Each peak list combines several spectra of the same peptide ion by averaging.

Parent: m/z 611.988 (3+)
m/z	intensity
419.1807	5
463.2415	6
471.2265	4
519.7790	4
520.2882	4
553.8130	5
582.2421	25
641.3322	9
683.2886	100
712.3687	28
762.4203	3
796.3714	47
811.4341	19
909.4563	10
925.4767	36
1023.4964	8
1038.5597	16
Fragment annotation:
| m/z | ion |
|---|---|
| 419.18 | y3+ |
| 582.24 | y4+ |
| 683.29 | y5+ |
| 796.37 | y6+ |
| 909.46 | y7+ |
| 1023.50 | y8+ |
| 471.23 | b4+ |
| 641.33 | b6+ |
| 712.37 | b7+ |
| 811.43 | b8+ |
| 925.48 | b9+ |
| 463.24 | b9++ |
| 1038.56 | b10+ |
| 519.78 | b10++ |
| 520.29 | b10++ isotope |
Peptide call: YGHLGLAVNLITYEDR
Posterior probability: 0.99
Modified residues: none
Molecular formula: C83H128N22O25
Matched intensity: 98%
Backbone bonds with an ion: 9 of 15
Order not shown by the fragments: Y1-L4, G5-L6, E14-R16

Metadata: The sample was sourced from Zea mays. The data were collected using CID fragmentation.